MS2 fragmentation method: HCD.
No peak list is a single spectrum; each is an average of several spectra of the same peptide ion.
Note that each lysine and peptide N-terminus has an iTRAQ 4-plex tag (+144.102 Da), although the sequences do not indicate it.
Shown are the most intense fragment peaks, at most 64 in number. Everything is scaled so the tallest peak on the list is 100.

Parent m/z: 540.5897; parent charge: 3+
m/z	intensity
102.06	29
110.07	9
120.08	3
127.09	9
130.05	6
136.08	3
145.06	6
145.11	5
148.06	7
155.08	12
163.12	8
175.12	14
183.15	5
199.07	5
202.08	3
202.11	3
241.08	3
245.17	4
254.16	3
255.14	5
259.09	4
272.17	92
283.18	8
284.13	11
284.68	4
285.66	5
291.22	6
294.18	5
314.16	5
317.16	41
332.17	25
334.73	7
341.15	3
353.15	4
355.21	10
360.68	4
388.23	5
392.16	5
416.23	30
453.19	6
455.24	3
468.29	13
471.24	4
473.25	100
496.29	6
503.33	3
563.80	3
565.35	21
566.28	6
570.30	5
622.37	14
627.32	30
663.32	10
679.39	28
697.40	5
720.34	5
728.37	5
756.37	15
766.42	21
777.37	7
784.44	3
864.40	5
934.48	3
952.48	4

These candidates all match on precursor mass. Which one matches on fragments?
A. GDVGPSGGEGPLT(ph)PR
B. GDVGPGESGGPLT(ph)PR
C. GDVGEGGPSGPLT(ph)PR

B = GDVGPGESGGPLT(ph)PR. Matched b and y ion counts: 12 for A, 15 for B and 11 for C.

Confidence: confident, 99%
Annotated peaks:
Imm-E	102.06
internal-GP-CO	127.09
internal-SG	145.06
whole tag	145.11
internal-GP	155.08
y1	175.12
internal-SGG	202.08
y2-H2O	254.16
y2-NH3	255.14
y2	272.17
y5-H3PO4 2+	283.18
internal-PGE	284.13
b2	317.16
y5 2+	332.17
internal-GPGE	341.15
y3-H3PO4	355.21
y6 2+	360.68
internal-PLT(ph)	392.16
b3	416.23
y3	453.19
b4-H2O	455.24
y4-H3PO4	468.29
b4	473.25
y5-H3PO4	565.35
b5	570.30
y6-H3PO4	622.37
b6	627.32
y5	663.32
y7-H3PO4	679.39
y6	720.34
a7	728.37
b7	756.37
y8-H3PO4	766.42
y7	777.37
y8	864.40
y10-H3PO4	952.48